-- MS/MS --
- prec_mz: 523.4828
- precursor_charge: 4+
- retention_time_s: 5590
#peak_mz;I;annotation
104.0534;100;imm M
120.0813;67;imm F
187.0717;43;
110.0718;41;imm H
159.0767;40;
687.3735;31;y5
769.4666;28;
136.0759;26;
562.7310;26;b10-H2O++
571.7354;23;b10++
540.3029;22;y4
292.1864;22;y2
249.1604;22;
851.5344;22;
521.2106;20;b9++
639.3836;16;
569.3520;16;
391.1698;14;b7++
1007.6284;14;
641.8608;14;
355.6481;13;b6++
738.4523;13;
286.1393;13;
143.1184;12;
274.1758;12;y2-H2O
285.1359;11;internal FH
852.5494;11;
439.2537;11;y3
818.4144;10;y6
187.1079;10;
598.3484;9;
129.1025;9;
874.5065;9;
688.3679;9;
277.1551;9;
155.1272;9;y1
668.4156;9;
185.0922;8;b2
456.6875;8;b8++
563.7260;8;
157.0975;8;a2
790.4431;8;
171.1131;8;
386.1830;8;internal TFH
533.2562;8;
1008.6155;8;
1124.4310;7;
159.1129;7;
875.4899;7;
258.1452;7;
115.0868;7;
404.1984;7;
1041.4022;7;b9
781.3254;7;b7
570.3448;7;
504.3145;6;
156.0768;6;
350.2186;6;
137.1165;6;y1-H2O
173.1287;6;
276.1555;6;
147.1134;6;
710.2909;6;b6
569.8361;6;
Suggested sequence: PSQMEHAMETMMFTFHK[Label:13C(6)15N(2)], probability 99%
PTMs: a heavy SILAC label on K17
Precursor error: +2.3 ppm
Share of listed intensity explained: 50%
Cleavages seen: 12 of 16
Species: Homo sapiens
Order taken from the database: P1-S2, Q3-H6

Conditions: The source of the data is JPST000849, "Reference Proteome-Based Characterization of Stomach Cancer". The sample comes from Homo sapiens. Conditions of this sample: strain: SNU-1; material: cells; health: stomach cancer; fraction: fraction 7. The peptides come from proteins digested with trypsin. Instrument: Q Exactive; fragmentation: HCD.